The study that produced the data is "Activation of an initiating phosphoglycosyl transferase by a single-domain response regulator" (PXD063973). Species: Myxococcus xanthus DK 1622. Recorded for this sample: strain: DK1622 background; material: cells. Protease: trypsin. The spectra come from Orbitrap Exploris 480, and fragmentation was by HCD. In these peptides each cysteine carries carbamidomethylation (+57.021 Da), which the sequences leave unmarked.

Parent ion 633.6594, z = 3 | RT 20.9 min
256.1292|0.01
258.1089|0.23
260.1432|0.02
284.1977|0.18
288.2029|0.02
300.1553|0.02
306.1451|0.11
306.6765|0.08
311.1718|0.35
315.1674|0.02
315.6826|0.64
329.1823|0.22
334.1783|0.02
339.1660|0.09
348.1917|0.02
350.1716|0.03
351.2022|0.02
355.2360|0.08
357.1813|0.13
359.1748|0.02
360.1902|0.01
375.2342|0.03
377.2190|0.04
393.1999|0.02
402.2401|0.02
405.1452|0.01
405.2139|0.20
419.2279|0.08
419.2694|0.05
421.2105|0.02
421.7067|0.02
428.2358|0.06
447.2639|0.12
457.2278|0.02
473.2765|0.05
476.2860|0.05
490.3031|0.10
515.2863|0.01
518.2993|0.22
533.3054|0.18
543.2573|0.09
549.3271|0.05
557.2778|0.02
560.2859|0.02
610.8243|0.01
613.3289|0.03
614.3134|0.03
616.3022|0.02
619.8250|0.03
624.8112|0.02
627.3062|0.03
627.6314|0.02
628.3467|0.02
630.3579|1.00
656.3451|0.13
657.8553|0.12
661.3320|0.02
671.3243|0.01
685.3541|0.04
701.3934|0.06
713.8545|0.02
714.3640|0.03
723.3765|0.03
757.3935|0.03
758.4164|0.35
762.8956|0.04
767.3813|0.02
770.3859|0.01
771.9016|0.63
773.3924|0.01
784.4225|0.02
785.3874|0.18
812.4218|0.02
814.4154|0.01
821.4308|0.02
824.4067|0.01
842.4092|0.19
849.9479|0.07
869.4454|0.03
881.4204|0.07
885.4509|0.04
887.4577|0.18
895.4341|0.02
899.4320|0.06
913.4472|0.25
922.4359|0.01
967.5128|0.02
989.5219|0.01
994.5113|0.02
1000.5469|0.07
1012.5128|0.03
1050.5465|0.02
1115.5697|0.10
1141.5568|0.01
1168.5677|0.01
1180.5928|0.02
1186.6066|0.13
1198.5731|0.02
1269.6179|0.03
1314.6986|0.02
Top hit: EAGVPMKADIEGAPGTSLR (prob. 99%)
Mods: none
Chemical formula: C80H135N23O28S
Backbone bonds with an ion: 16 of 18
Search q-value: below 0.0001
Source protein: 2-oxoadipate dioxygenase/decarboxylase (MXAN_0331, Q1DFG8)
Position in protein: 179-197
Organism: Myxococcus xanthus
Assigned peaks: 256.1292 -> internal PGT, 258.1089 -> b3, 260.1432 -> internal MK, 288.2029 -> y2, 300.1553 -> internal ADI, 306.6765 -> y6-H2O++, 315.1674 -> internal KAD, 315.6826 -> y6++, 329.1823 -> a4, 339.1660 -> b4-H2O, 351.2022 -> y7++, 357.1813 -> b4, 375.2342 -> y3, 428.2358 -> internal PMKA, 476.2860 -> y4, 533.3054 -> y5, 543.2573 -> internal PMKAD, 613.3289 -> y6-NH3, 630.3579 -> y6, 656.3451 -> internal PMKADI, 657.8553 -> y13++, 701.3934 -> y7, 714.3640 -> y14-H2O++, 723.3765 -> y14++, 758.4164 -> y8, 762.8956 -> y15-H2O++, 767.3813 -> b8-NH3, 771.9016 -> y15++, 812.4218 -> y16-H2O++, 821.4308 -> y16++, 849.9479 -> y17++, 869.4454 -> y9-H2O, 881.4204 -> b9-H2O, 887.4577 -> y9, 899.4320 -> b9, 994.5113 -> b10-H2O, 1000.5469 -> y10, 1012.5128 -> b10, 1115.5697 -> y11, 1141.5568 -> b11, 1186.6066 -> y12, 1198.5731 -> b12, 1269.6179 -> b13, 1314.6986 -> y13